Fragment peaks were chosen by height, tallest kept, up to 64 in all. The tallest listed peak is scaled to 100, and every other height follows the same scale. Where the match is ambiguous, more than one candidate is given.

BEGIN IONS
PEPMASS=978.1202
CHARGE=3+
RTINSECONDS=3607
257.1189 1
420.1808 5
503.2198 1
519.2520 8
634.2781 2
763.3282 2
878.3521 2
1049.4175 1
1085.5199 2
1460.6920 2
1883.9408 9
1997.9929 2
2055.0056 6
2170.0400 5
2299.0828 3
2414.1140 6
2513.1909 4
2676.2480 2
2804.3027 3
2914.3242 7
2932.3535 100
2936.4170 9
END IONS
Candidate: GAQYVDEDGNPNLVTDEHAEVIDYIR, probability 90%
Mods: none
Mass error: -4.6 ppm
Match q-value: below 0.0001
Measured neutral mass: 2931.339 Da
Labelled peaks:
420.18,b4
519.25,b5
634.28,b6
763.33,b7
878.35,b8
1049.42,b10
1085.52,y19(2+)
1460.69,y12
1883.94,y16
1997.99,y17
2055.01,y18
2170.04,y19
2299.08,y20
2414.11,y21
2513.19,y22
2676.25,y23
2804.30,y24
2932.35,parent

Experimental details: The sample was digested using trypsin.